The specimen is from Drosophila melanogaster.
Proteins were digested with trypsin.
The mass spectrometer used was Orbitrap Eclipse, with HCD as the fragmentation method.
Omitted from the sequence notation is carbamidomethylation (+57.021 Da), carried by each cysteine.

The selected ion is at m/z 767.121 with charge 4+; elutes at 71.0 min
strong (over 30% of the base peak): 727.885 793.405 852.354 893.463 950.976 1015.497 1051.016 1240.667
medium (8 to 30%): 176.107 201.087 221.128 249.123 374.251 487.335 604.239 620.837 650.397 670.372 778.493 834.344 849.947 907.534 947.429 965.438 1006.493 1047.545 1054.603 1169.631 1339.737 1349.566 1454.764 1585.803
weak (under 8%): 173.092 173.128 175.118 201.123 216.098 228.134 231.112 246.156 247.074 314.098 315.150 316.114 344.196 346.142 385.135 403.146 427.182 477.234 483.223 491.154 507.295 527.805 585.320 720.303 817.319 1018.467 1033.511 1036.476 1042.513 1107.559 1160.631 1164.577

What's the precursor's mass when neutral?
Neutral mass = 4 × (m/z − 1.00728) = 3064.455 Da.

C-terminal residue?
It is arginine (R).

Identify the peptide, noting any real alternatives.
FTIDCTNIAEDSIMDVADFEKYIKAR 0.99

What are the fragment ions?
173.09	internal AE-CO
173.13	internal SI-CO
175.12	y1
201.09	internal AE
201.12	internal SI
216.10	internal TN
221.13	a2
228.13	internal NI
231.11	b2-H2O
246.16	y2
247.07	internal MD
249.12	b2
316.11	internal AED
344.20	b3-H2O
346.14	internal MDV
374.25	y3
403.15	internal AEDS
477.23	b4
487.34	y4
491.15	internal DCTN
527.81	y8++
585.32	y9++
620.84	y10++
650.40	y5
670.37	y11++
720.30	b6-H2O
727.89	y12++
778.49	y6
793.41	y13++
834.34	b7-H2O
849.95	y14++
852.35	b7
893.46	y15++
907.53	y7
947.43	b8-H2O
950.98	y16++
965.44	b8
1006.49	y17-H2O++
1015.50	y17++
1018.47	b9-H2O
1036.48	b9
1051.02	y18++
1054.60	y8
1107.56	y19++
1164.58	y20++
1169.63	y9
1240.67	y10
1339.74	y11
1349.57	b12-H2O
1454.76	y12
1585.80	y13

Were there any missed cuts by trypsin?
Yes: after K21 and K24 (2 in all).

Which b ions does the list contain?
b2, b4, b7, b8 and b9.